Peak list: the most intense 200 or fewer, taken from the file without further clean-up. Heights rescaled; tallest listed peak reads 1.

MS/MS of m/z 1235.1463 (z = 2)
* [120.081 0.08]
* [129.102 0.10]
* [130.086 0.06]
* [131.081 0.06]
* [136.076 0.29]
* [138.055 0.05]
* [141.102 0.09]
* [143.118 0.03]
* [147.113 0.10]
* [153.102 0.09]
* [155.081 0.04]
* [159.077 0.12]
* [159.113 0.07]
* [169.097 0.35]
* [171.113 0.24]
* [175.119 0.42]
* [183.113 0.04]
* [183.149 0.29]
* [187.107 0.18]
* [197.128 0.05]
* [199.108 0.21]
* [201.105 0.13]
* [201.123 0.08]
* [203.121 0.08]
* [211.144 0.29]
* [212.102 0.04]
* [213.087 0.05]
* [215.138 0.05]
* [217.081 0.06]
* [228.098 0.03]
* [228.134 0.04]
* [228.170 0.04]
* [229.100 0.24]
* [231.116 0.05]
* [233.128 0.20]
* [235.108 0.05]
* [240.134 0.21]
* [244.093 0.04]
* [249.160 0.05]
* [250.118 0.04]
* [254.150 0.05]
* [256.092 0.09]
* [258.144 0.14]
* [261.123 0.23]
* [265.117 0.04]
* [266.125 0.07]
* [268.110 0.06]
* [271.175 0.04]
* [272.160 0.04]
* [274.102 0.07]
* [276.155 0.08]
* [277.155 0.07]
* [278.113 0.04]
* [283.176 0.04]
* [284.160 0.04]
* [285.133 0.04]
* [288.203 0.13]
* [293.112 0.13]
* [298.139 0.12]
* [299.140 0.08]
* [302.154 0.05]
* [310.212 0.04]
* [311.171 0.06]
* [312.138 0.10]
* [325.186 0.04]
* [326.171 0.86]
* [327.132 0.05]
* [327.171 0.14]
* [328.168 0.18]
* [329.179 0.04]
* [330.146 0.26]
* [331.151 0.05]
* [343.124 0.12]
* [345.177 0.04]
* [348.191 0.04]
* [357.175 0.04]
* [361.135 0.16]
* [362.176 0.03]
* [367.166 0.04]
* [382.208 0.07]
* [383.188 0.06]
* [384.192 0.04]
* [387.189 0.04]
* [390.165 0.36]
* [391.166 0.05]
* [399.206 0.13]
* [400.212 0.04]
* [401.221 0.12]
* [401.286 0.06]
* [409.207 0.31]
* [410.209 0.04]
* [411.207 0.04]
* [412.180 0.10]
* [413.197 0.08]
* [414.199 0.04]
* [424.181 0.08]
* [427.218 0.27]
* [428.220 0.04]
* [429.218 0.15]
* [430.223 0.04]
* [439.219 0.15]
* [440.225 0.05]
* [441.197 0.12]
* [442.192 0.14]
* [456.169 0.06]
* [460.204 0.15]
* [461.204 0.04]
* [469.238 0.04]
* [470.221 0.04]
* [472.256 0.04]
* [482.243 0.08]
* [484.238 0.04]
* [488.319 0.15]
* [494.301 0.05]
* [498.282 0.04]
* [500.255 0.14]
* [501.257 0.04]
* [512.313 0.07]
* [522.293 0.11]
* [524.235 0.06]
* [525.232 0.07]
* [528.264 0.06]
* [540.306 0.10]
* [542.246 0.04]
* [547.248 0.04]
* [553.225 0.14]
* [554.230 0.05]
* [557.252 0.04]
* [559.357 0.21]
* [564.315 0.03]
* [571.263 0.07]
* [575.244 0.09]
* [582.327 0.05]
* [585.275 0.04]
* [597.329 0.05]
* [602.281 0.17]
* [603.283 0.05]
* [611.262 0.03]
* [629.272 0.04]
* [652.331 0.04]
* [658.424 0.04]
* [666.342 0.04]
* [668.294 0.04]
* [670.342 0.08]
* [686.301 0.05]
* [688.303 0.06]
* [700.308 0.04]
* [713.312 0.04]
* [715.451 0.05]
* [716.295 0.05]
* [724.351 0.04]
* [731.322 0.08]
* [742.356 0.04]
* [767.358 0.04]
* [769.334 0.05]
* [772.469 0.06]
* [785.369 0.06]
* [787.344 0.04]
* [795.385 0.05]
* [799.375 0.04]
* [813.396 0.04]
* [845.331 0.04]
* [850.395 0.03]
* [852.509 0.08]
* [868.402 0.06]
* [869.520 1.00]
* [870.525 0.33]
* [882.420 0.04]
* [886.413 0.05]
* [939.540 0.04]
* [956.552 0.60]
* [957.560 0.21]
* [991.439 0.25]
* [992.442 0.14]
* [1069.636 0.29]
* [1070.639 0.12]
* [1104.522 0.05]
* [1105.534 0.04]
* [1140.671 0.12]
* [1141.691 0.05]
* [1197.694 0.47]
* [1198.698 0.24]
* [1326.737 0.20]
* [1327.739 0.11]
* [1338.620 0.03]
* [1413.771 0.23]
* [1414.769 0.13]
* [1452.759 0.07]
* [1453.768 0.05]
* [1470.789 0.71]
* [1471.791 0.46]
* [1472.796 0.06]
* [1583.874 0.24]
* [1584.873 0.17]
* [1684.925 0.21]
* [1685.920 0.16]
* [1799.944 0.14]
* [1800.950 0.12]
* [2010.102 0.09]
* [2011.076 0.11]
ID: VSASDPLDTLGSEGALSPGGVASLLR - confident
Monoisotopic mass: 2468.2758 Da
Error: +0.9 ppm
Intensity explained: 58%
Cleavages seen: 24 of 25
Neutral mass: 2468.278 Da
Residues whose order the peaks leave open: V1-S2
Identified fragments: 175.119 (y1), 288.203 (y2), 401.286 (y3), 488.319 (y4), 559.357 (y5), 658.424 (y6), 715.451 (y7), 772.469 (y8), 869.520 (y9), 956.552 (y10), 1069.636 (y11), 1140.671 (y12), 1197.694 (y13), 1326.737 (y14), 1413.771 (y15), 1470.789 (y16), 1583.874 (y17), 1684.925 (y18), 1799.944 (y19), 2010.102 (y21), 187.107 (b2), 258.144 (b3), 345.177 (b4), 460.204 (b5), 557.252 (b6), 670.342 (b7), 785.369 (b8), 886.413 (b9), 271.175 (y2-17), 169.097 (b2-18), 240.134 (b3-18), 442.192 (b5-18), 652.331 (b7-18), 767.358 (b8-18), 868.402 (b9-18), 159.113 (a2), 131.081 (int SA-28), 143.118 (int LG-28), 155.081 (int PG), 159.077 (int SA), 171.113 (int LG), 183.113 (int LS-18), 183.149 (int PL-28), 197.128 (int TL-18), 201.123 (int LS), 211.144 (int PL), 212.102 (int PGG), 213.087 (int DP), 215.138 (int TL), 217.081 (int DT), 228.134 (int GVA), 254.150 (int TLG-18), 256.092 (int ASD-18), 272.160 (int TLG), 274.102 (int ASD), 311.171 (int PGGV), 326.171 (int DPL), 361.135 (int SASD), 382.208 (int PGGVA), 387.189 (int DTLG), 427.218 (int PLDT), 441.197 (int DPLD), 469.238 (int PGGVAS), 540.306 (int PLDTL), 327.171 (int DPL isotope), 428.220 (int PLDT isotope), 461.204 (b5 isotope), 870.525 (y9 isotope), 957.560 (y10 isotope), 1070.639 (y11 isotope), 1198.698 (y13 isotope), 1327.739 (y14 isotope), 1414.769 (y15 isotope), 1471.791 (y16 isotope), 1472.796 (y16 2nd isotope), 1584.873 (y17 isotope), 1685.920 (y18 isotope), 1800.950 (y19 isotope)

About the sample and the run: Proteins were digested with trypsin. Instrument of acquisition: Q Exactive.